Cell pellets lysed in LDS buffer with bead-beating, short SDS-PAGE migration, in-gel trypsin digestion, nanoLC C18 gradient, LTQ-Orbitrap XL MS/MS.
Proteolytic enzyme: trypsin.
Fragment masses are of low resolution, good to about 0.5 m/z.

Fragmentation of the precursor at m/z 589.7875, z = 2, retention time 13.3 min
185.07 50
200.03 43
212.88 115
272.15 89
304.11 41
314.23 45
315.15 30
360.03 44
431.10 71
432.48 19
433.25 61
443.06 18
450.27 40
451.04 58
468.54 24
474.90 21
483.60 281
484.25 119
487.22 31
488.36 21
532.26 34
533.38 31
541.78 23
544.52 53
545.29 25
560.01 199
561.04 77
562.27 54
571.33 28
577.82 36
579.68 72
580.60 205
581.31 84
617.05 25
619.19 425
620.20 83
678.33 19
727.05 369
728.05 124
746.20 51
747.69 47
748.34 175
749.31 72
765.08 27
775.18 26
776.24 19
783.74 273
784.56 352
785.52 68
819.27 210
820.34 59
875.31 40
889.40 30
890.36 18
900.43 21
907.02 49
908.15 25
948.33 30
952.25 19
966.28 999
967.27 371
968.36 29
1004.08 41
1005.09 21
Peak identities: 304.11 [y2+], 433.25 [y3+], 619.19 [y5+], 748.34 [y6+], 819.27 [y7+], 966.28 [y8+], 483.60 [y8++], 212.88 [b2+], 360.03 [b3+], 431.10 [b4+], 560.01 [b5+], 746.20 [b7+], 875.31 [b8+], 948.33 [y8-H2O+], 185.07 [a2+], 532.26 [a5+], 580.60 [p-H2O++], 561.04 [b5+ 13C], 620.20 [y5+ 13C], 749.31 [y6+ 13C], 820.34 [y7+ 13C], 967.27 [y8+ 13C]
Proposed sequence: IVFAEGEEER
Certainty: 0.99
Competing matches: none in contention
Formula: C51H79N13O19 | Error: -0.9 ppm | Explained intensity: 59% | Backbone bonds with an ion: 6 of 9 | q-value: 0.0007 | Precursor neutral mass: 1177.560 Da | Residues the ladder does not order: I1-V2, G6-E7, E9-R10